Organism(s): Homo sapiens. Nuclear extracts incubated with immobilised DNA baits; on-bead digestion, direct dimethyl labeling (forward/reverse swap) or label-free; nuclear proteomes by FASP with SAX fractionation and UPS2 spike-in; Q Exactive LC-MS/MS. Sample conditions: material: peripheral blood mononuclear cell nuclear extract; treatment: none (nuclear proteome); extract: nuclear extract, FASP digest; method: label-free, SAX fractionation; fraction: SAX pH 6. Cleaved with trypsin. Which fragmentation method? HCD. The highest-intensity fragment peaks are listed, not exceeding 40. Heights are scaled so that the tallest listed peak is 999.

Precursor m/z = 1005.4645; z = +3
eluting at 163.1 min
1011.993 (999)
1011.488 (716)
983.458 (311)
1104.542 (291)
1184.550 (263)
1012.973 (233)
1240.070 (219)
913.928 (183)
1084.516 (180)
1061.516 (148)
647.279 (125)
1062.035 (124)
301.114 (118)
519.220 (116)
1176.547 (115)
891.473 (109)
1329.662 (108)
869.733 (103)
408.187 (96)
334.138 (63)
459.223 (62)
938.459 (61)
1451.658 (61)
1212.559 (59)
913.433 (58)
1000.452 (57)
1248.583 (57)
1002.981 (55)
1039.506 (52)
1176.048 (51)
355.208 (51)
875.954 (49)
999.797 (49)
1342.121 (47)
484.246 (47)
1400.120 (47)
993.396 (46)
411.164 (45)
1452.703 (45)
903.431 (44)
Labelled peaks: 355.208 (y3) | 484.246 (y4) | 983.458 (y8) | 1084.516 (y9) | 1212.559 (y10) | 913.433 (y15^2+) | 1011.488 (y17^2+) | 1104.542 (y19^2+) | 1184.550 (y20^2+) | 1248.583 (y21^2+) | 334.138 (b3) | 519.220 (b5) | 647.279 (b6) | 993.396 (b9) | 1002.981 (y17-17^2+) | 1176.048 (y20-17^2+) | 1240.070 (y21-17^2+) | 999.797 (precursor-17^3+) | 301.114 (internal-DGQ) | 459.223 (internal-PVFD) | 1011.993 (y17^2+ iso1) | 1176.547 (y20-17^2+ iso1)
Peptide: FADGQQC(+57.02)SVPVFDITHQTPLC(+57.02)EEHAK (fairly confident)
Calculated mass: 3013.3698 Da; Backbone bonds with an ion: 11 of 25; From protein: INO80 complex subunit D (INO80D, Q53TQ3); Protein positions: 487-512; Protein's organism: Homo sapiens; Neutral mass: 3013.372 Da